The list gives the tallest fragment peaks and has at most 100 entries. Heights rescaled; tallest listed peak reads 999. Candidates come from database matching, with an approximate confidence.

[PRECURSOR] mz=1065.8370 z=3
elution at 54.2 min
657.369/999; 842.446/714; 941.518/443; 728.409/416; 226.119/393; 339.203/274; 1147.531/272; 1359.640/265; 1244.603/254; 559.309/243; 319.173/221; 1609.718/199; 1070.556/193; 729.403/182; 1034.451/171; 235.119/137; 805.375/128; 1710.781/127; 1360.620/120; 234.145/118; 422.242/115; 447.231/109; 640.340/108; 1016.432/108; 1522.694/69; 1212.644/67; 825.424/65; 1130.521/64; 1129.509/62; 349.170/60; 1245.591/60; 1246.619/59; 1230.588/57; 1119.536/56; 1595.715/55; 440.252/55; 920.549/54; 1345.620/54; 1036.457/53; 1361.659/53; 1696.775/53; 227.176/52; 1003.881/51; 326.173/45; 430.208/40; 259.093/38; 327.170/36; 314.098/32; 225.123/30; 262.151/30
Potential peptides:
1) LLGQSM(ox)DESGLPQLTSYDC(pam)EVNAPIQGSR | moderate
Precursor neutral mass: 3194.489 Da
Peak identities: 657.37 -> y6; 842.45 -> y8; 941.52 -> y9; 728.41 -> y7; 226.12 -> PQ internal; 339.20 -> LPQ internal; 1147.53 -> b11; 1359.64 -> y12; 1244.60 -> b12; 319.17 -> y3; 1609.72 -> y14; 1070.56 -> y10; 1034.45 -> b10; 805.38 -> y14^2; 1710.78 -> y15; 447.23 -> y4; 640.34 -> y6-NH3; 1016.43 -> b10-H2O; 1522.69 -> y13; 825.42 -> y8-NH3; 1130.52 -> b11-NH3; 1129.51 -> b11-H2O; 1119.54 -> a11; 440.25 -> PQLT internal; 227.18 -> b2; 430.21 -> y4-NH3; 262.15 -> y2

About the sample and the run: Species of origin: Homo sapiens. The sample: material: in vitro kinase reaction (recombinant GST-HIF1a); treatment: kinase: PLK1 K82R (kinase-dead control). The enzyme used for digestion was trypsin. MS instrument: Q Exactive | fragmentation: HCD.